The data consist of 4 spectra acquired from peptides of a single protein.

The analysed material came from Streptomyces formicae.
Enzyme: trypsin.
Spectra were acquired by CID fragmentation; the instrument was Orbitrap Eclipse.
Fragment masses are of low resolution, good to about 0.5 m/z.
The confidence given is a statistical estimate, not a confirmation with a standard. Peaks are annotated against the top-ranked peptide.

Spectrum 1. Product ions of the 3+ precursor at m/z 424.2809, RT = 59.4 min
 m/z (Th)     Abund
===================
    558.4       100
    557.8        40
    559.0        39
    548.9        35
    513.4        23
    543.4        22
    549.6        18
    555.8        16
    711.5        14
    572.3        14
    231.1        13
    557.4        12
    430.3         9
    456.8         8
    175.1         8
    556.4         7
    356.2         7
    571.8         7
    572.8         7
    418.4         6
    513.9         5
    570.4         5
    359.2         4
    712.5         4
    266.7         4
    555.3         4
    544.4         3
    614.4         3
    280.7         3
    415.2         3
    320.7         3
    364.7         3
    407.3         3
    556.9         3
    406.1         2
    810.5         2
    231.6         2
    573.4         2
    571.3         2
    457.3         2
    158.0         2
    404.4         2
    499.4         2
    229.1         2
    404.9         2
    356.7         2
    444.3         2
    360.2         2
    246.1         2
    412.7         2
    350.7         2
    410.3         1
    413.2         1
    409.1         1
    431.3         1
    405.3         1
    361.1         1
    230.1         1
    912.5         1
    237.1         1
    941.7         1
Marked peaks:
- 175.1: y(1)
- 359.2: y(3)
- 430.3: y(4)
- 543.4: y(5)
- 614.4: y(6)
- 711.5: y(7)
- 810.5: y(8)
- 231.1: b(1)++
- 280.7: b(2)++
- 364.7: b(4)++
- 456.8: b(6)++
- 513.4: b(7)++
- 548.9: b(8)++
- 360.2: y(3) iso1
- 431.3: y(4) iso1
- 544.4: y(5) iso1
- 712.5: y(7) iso1
Ranking:
1. (+304.21)-RVPALALAR [almost certain, 99%]

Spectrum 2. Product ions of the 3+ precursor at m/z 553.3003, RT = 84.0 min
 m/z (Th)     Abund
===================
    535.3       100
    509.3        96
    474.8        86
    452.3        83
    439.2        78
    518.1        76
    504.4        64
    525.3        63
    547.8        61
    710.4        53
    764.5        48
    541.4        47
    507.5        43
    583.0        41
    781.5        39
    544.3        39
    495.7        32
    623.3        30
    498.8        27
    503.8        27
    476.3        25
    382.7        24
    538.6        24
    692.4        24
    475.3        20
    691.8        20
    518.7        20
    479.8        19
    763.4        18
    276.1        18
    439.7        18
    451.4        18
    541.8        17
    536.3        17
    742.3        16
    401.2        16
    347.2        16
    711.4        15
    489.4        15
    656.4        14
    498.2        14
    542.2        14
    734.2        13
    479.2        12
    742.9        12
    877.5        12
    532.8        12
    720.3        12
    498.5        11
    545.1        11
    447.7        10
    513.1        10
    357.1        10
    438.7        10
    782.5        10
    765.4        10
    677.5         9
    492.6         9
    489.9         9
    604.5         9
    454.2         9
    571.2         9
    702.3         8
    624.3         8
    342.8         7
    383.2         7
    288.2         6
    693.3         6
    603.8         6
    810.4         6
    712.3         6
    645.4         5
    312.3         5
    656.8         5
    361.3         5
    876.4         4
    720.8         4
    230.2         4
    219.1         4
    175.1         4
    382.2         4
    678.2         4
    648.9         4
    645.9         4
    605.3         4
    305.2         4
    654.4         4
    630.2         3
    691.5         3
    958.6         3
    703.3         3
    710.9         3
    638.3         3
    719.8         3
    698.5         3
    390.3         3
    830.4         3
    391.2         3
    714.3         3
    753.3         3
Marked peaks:
- 175.1: y(1)
- 276.1: y(2)
- 347.2: y(3)
- 476.3: y(4)
- 623.3: y(5)
- 312.3: y(5)++
- 710.4: y(6)
- 781.5: y(7)
- 447.7: y(8)++
- 603.8: y(12)++
- 452.3: b(1)
- 764.5: b(5)
- 439.2: b(6)++
- 474.8: b(7)++
- 518.1: b(8)++
- 656.4: b(10)++
- 691.8: b(11)++
- 742.3: b(12)++
- 509.3: b(8)-H2O++
- 583.0: b(9)-H2O++
- 877.5: b(6) or y(8)-NH3
- 624.3: y(5) iso1
- 765.4: b(5) iso1
- 782.5: y(7) iso1
Ranking:
1. (+304.21)-FPSGALASFEATR [almost certain, 99%]

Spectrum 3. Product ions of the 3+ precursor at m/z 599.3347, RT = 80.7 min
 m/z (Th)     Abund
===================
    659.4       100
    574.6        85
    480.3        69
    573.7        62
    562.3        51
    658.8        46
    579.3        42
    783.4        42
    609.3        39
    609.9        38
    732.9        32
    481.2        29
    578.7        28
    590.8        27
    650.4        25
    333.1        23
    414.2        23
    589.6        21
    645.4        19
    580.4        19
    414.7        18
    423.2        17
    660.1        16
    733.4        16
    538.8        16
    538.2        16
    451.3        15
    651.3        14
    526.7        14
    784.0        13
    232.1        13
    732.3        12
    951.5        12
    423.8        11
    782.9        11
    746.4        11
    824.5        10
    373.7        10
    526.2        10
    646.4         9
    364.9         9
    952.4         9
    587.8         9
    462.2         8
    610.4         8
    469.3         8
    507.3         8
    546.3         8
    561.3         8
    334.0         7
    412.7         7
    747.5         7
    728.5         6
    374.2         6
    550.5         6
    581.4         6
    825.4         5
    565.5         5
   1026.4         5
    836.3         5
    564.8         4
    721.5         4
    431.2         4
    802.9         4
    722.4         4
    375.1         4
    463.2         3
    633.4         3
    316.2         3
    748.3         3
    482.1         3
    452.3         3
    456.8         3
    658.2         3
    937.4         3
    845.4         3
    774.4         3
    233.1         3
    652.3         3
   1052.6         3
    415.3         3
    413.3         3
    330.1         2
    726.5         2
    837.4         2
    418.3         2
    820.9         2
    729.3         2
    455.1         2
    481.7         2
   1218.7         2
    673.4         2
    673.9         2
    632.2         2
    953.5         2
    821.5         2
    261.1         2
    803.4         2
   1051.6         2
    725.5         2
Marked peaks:
- 232.1: y(2)
- 333.1: y(3)
- 480.3: y(4)
- 579.3: y(5)
- 650.4: y(6)
- 721.5: y(7)
- 836.3: y(8)
- 951.5: y(9)
- 526.2: y(10)++
- 418.3: b(1)
- 546.3: b(3)
- 645.4: b(4)
- 746.4: b(5)
- 373.7: b(5)++
- 845.4: b(6)
- 423.2: b(6)++
- 538.8: b(8)++
- 573.7: b(9)++
- 609.3: b(10)++
- 659.4: b(11)++
- 732.9: b(12)++
- 783.4: b(13)++
- 462.2: y(4)-H2O
- 561.3: y(5)-H2O
- 562.3: y(5)-NH3
- 728.5: b(5)-H2O
- 481.2: y(4) iso1
- 580.4: y(5) iso1
- 646.4: b(4) iso1
- 651.3: y(6) iso1
- 729.3: b(5)-H2O iso1
- 747.5: b(5) iso1
- 837.4: y(8) iso1
- 952.4: y(9) iso1
Ranking:
1. (+304.21)-LGAVTVDDAAVFTGR [almost certain, 99%]

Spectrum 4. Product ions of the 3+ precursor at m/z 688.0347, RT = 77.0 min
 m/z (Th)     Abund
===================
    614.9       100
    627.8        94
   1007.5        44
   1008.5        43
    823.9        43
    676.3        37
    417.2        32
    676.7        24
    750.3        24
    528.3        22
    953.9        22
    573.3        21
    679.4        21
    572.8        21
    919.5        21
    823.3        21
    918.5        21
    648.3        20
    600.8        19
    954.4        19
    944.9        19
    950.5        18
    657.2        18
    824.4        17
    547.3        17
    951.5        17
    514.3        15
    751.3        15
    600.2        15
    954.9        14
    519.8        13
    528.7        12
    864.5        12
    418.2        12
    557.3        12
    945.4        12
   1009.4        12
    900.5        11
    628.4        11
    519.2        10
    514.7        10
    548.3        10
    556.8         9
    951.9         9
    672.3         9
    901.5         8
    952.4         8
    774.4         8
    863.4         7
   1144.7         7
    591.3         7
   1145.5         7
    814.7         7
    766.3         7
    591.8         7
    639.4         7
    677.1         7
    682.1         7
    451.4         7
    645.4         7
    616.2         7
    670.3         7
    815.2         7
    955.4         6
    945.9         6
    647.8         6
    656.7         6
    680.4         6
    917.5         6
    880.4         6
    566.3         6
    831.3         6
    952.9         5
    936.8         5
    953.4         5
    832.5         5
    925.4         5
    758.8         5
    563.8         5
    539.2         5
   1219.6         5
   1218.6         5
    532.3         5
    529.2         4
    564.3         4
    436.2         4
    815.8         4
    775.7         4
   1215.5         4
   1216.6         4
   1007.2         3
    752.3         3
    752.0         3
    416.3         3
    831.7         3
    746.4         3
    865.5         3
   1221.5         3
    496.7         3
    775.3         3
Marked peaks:
- 417.2: y(3)
- 532.3: y(4)
- 679.4: y(5)
- 750.3: y(6)
- 863.4: y(7)
- 950.5: y(8)
- 1007.5: y(9)
- 1144.7: y(10)
- 572.8: y(10)++
- 547.3: b(2)
- 774.4: b(4)
- 918.5: b(6)
- 528.3: b(7)++
- 556.8: b(8)++
- 600.8: b(9)++
- 823.9: b(13)++
- 514.3: y(4)-H2O
- 900.5: b(6)-H2O
- 680.4: y(5) iso1
- 751.3: y(6) iso1
- 775.3: b(4) iso1
Ranking:
1. (+304.21)-LELNGSHGSLAFDLER [almost certain, 99%]

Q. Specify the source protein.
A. Oxidoreductase (KY5_6929, A0A291QK96).

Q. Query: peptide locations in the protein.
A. RVPALALAR (146-154), LGAVTVDDAAVFTGR (259-273), FPSGALASFEATR (274-286), LELNGSHGSLAFDLER (297-312).

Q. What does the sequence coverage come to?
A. 53 of 408 residues; coverage 13%.